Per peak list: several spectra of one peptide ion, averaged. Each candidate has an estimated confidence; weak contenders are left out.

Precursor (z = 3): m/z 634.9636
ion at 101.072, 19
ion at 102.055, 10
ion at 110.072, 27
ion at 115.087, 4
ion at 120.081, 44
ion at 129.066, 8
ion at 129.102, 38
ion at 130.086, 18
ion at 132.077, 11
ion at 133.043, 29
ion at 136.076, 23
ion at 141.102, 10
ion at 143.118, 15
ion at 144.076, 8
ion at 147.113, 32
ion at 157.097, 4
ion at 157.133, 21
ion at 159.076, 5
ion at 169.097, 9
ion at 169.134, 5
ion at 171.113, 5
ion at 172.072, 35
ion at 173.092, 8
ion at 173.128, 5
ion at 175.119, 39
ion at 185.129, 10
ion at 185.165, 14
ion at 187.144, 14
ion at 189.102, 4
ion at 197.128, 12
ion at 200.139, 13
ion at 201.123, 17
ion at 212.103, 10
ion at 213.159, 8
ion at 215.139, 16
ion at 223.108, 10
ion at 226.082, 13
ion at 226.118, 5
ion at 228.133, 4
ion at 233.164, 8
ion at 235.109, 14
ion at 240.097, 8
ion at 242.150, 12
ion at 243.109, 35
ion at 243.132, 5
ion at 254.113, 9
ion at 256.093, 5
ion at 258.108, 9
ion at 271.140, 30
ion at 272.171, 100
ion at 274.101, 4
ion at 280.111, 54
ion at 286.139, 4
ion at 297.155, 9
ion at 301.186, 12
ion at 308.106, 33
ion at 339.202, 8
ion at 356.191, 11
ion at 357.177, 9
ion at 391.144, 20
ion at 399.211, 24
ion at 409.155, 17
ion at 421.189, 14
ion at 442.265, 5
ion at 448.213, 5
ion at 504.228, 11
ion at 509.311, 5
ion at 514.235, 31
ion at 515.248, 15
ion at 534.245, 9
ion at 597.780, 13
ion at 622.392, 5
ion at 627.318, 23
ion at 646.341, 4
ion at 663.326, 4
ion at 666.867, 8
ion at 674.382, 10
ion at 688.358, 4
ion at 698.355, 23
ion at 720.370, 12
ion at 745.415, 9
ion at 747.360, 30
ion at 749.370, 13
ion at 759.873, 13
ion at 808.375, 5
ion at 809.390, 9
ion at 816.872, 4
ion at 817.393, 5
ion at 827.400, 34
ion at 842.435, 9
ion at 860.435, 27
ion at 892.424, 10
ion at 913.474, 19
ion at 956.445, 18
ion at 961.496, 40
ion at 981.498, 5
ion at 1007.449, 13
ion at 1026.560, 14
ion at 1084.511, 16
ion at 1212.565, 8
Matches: {"NGVC[+57.0215]FLQQEEAIDSHR": 0.99}
Modified residues: carbamidomethylation on C4
Bonds covered: 12 of 15
Species: Escherichia coli
Order taken from the database: N1-G2, C4-F5, S14-H15
Interpreted peaks: 120.081 [F immonium], 175.119 [y1], 172.072 [b2], 827.400 [y7], 514.235 [y4], 271.140 [b3], 133.043 [C(cam) immonium], 110.072 [H immonium], 399.211 [y3], 698.355 [y6], 627.318 [y5], 101.072 [Q immonium], 956.445 [y8], 1084.511 [y9], 421.189 [internal C[+57.0215]FL], 597.780 [y10-H2O++], 102.055 [E immonium], 254.113 [b3-NH3], 534.245 [y9-NH3++], 809.390 [y7-H2O], 1212.565 [y10], 144.076 [a2], 808.375 [y13-NH3++], 663.326 [y11++], 816.872 [y13++]

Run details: Source species: Escherichia coli. Fragmentation was carried out by HCD.